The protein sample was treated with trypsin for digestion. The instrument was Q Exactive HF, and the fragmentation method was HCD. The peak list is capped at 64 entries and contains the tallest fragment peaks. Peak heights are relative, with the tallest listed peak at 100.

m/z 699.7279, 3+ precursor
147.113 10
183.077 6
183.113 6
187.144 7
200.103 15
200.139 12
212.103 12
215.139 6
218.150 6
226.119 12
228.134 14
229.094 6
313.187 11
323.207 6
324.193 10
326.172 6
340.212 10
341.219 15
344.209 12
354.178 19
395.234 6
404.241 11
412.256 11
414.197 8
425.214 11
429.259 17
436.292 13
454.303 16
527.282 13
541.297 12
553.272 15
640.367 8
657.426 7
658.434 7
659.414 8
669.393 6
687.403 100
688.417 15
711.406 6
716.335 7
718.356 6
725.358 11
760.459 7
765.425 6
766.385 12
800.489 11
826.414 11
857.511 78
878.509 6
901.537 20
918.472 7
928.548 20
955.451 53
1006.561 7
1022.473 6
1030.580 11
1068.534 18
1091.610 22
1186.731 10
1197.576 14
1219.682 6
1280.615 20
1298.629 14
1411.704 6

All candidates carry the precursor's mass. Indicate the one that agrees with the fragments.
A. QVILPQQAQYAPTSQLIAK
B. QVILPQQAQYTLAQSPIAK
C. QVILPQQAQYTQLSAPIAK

Answer: A
Ion types: b and y; matched: 13 for A, 10 for B and 10 for C.

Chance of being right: 0.99
Fragment ions: y1 at 147.113; a2 at 200.139; y2 at 218.150; b2 at 228.134; b3-H2O at 323.207; b3-NH3 at 324.193; b3 at 341.219; internal PQQ at 354.178; internal PTSQ at 414.197; internal PQQA at 425.214; y8(2+) at 429.259; b4-H2O at 436.292; b4 at 454.303; internal PTSQL at 527.282; internal PQQAQ at 553.272; internal PTSQLI at 640.367; y6 at 659.414; internal PQQAQY at 716.335; y7 at 760.459; y8 at 857.511; b8 at 878.509; y9 at 928.548; b9 at 1006.561; y10 at 1091.610
Probable co-eluting peptide: YREYLTELETIPSKVEK (3+, m/z 700.04): y6 at 687.403; b5 at 725.358; y7 at 800.489; b6 at 826.414; y8 at 901.537; b7 at 955.451; y9 at 1030.580; b8 at 1068.534; b9 at 1197.576; b10 at 1298.629; b11 at 1411.704